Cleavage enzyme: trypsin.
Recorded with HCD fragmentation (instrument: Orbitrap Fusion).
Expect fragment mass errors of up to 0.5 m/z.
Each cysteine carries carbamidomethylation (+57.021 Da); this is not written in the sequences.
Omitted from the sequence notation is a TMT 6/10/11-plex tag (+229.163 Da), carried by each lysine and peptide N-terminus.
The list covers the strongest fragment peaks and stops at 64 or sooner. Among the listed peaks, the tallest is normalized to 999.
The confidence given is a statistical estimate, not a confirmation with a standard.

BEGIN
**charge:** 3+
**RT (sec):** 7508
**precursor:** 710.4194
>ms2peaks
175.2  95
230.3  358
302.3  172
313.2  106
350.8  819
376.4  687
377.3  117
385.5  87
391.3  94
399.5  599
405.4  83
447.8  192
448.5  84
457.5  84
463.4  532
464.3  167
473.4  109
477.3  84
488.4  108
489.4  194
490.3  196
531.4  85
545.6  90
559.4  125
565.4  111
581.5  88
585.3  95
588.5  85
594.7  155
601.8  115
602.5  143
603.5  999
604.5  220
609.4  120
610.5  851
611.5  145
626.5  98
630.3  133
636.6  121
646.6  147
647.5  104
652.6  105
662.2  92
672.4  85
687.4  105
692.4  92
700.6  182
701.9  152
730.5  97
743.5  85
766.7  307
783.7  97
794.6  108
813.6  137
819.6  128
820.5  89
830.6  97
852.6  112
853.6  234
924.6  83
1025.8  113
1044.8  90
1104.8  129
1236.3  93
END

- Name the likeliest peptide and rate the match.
  LM(ox)LPPPPLTASGVFSK 0.99

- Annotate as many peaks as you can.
  376.4 = y1 | 463.4 = y2 | 610.5 = y3 | 766.7 = y5 | 853.6 = y6 | 924.6 = y7 | 1025.8 = y8 | 490.3 = b2 | 700.6 = b4 | 350.8 = b4^2 | 399.5 = b5^2 | 1104.8 = b8 | 594.7 = b9-18^2 | 603.5 = b9^2 or b3 | 377.3 = y1+i | 464.3 = y2+i | 611.5 = y3+i

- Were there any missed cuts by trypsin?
  It has none.

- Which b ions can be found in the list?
  b2, b4, b5 and b8.